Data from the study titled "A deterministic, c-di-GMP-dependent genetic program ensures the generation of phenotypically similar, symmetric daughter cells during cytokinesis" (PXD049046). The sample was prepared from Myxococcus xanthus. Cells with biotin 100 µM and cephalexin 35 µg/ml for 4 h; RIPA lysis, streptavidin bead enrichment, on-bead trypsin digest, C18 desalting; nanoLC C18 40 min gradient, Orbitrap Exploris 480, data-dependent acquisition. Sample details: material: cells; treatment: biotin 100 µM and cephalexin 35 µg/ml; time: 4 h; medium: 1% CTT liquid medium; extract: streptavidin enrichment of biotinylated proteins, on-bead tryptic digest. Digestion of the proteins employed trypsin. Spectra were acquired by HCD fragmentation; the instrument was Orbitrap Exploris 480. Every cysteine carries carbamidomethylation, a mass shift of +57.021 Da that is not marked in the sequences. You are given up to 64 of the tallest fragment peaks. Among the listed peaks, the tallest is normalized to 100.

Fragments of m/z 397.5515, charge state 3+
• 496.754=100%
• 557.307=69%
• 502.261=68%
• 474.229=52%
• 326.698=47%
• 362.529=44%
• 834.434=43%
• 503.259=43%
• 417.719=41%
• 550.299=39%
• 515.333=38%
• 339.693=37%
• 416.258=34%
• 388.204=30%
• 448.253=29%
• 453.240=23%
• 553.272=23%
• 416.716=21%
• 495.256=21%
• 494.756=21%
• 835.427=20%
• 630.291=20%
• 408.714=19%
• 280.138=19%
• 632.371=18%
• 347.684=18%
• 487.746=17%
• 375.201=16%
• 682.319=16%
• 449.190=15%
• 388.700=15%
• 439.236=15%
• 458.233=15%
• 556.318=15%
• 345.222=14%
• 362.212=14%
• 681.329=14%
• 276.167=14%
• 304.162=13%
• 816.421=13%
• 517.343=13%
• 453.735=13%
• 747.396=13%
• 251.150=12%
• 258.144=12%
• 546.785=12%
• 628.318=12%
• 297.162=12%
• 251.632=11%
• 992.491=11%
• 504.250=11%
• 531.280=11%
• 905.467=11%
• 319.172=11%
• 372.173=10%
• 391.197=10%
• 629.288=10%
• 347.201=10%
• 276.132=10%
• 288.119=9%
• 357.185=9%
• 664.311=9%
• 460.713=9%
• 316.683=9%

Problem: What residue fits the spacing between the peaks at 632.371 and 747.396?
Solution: The gap equals 115.025 and corresponds to aspartate (D), which has a residue mass of 115.027.

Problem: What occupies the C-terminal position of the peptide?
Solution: R = arginine.

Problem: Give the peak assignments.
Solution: 496.75: y9^2; 834.43: y7; 417.72: y7^2; 453.24: y8^2; 408.71: y7-18^2; 632.37: y5; 487.75: y9-18^2; 816.42: y7-18; 517.34: y4; 747.40: y6; 258.14: internal VSA; 992.49: y9; 905.47: y8

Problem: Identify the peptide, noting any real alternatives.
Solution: VVSASDDKTLR 0.99

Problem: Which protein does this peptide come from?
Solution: WD domain, G-beta repeat protein (MXAN_4130, Q1D4W8), residues 553 to 563.

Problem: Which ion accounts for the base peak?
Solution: Peak m/z 496.754 -> y9^2: the last 9 residues (SASDDKTLR), charge 2+.